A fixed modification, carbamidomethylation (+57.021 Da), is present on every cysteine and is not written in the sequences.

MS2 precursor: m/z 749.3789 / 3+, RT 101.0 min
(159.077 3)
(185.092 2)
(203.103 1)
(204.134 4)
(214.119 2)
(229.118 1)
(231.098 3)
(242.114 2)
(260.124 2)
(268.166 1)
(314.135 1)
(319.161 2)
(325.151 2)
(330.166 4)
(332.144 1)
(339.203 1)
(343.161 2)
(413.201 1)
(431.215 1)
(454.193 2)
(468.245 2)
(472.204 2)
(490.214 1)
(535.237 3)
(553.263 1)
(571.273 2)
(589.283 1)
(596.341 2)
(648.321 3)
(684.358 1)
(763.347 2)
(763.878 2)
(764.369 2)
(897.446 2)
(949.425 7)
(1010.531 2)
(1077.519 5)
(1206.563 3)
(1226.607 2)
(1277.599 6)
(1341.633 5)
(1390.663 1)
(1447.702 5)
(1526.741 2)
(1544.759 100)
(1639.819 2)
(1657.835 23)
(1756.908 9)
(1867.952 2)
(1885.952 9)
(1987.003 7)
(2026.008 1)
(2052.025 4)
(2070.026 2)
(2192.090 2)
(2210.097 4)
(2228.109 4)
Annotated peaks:
m/z 204.13: y2
m/z 319.16: y3
m/z 535.24: y5
m/z 648.32: y6
m/z 763.35: y7
m/z 949.43: y8
m/z 1077.52: y9
m/z 1206.56: y10
m/z 1277.60: y11
m/z 1447.70: y13
m/z 1544.76: y14
m/z 1657.84: y15
m/z 1756.91: y16
m/z 1885.95: y17
m/z 1987.00: y18
m/z 159.08: b2
m/z 260.12: b3
m/z 490.21: b5
m/z 589.28: b6
m/z 1526.74: y14-H2O
m/z 763.88: y14-H2O^2
m/z 764.37: y14-NH3^2
m/z 1639.82: y15-H2O
m/z 1867.95: y17-H2O
m/z 2070.03: y19-H2O
m/z 242.11: b3-H2O
m/z 343.16: b4-H2O
m/z 472.20: b5-H2O
m/z 571.27: b6-H2O
m/z 684.36: b7-H2O
m/z 185.09: int TT-H2O
m/z 203.10: int TT
m/z 229.12: int EV
m/z 231.10: int TE
m/z 268.17: int IPG
m/z 314.14: int TTE-H2O
m/z 330.17: int TEV
m/z 332.14: int TTE
m/z 339.20: int PGLA
m/z 431.22: int TTEV
m/z 468.25: int PGLAE
m/z 596.34: int PGLAEK
Putative IDs: {"TGTTEVIPGLAEKWDISEDGK": 0.99}
Mods: none
Calculated monoisotopic mass: 2245.1114 Da
Backbone bonds with an ion: 16 of 20
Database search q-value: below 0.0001
Precursor neutral mass: 2245.115 Da
Order not fixed by the main ion series: T1-G2, G9-L10, S17-E18, G20-K21

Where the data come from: The biological material was derived from Salmonella enterica subsp. enterica serovar Typhimurium str. 14028S. Conditions of this sample: strain: 14028s (NCTC 12023); genotype: wild type; material: whole cell lysate; treatment: growth temperature 20 °C; medium: LB medium. The digest was prepared with trypsin. Tandem mass spectra were obtained on Q Exactive.